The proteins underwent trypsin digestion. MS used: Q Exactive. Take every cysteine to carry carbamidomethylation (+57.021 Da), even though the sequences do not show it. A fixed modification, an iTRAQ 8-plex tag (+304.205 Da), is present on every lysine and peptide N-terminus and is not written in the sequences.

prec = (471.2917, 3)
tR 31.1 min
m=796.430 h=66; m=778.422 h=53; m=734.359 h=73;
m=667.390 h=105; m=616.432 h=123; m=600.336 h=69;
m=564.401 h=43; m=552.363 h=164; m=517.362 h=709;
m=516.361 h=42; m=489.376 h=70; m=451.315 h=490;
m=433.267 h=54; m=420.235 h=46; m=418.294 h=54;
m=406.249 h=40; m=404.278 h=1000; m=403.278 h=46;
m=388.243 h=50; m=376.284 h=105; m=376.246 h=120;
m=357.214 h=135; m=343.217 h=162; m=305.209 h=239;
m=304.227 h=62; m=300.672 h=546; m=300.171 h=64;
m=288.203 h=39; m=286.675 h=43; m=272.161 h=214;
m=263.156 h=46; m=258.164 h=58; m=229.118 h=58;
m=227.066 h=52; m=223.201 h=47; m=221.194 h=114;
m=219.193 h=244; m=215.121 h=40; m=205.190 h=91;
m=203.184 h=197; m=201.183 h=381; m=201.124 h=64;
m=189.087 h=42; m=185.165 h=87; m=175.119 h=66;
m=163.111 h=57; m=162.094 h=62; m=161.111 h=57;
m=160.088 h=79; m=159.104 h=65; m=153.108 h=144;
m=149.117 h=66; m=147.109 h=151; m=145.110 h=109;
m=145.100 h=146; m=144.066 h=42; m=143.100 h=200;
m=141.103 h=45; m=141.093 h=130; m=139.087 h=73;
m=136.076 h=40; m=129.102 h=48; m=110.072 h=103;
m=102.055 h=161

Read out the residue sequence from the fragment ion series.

Precursor: m/z 471.2917; charge: 3+; neutral mass: 1410.853 Da.

y series from the C-terminal end, starting value H2O + H+ (19.018):
y1 451.315: +432.297 = K(+304.21)
y2 552.363: +101.048 = T
y3 667.390: +115.027 = D
y4 796.430: +129.040 = E
MH+ minus the last y ion: 615.43 = residues left unassigned

b ions read from the N-terminal end; the starting point is a proton (1.007):
b1 404.278: +403.271 = V with the terminal +304.21
b2 517.362: +113.084 = L/I
b3 616.432: +99.070 = V

The peptide matched here is VLVEDTK; its mass is calculated as 1410.854 Da. These steps cannot tell L from I.

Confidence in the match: 99%
Fragment annotation: 102.055 imm. E | 305.209 whole tag | 376.284 a1 | 404.278 b1 | 451.315 y1 | 517.362 b2 | 552.363 y2 | 616.432 b3 | 667.390 y3 | 778.422 y4-H2O | 796.430 y4